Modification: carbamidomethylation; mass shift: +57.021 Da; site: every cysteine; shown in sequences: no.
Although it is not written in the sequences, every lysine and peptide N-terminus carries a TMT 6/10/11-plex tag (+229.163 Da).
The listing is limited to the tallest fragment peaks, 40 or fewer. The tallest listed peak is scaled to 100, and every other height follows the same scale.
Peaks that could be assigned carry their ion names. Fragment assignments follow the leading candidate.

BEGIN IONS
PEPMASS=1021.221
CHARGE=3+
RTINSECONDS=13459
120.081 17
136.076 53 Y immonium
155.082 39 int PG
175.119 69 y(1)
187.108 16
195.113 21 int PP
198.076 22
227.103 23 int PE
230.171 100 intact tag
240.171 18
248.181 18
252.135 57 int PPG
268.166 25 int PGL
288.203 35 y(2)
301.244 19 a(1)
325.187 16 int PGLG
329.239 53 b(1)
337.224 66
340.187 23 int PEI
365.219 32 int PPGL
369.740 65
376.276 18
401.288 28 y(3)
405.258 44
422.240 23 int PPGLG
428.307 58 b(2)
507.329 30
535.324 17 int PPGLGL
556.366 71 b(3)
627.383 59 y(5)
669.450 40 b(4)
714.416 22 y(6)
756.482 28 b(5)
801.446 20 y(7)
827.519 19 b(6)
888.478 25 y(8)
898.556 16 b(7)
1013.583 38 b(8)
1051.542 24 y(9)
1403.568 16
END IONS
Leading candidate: VVQLSAADASPPGLGLAYAYSSSPEILR 0.99
Backbone bonds with an ion: 16 of 27; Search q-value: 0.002; Observed mass: 3060.641 Da; Residues whose order the peaks leave open: A9-A19, P24-E25

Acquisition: Material from Emiliania huxleyi was analysed. The protease here was trypsin. Spectra were recorded on Q Exactive HF using HCD fragmentation.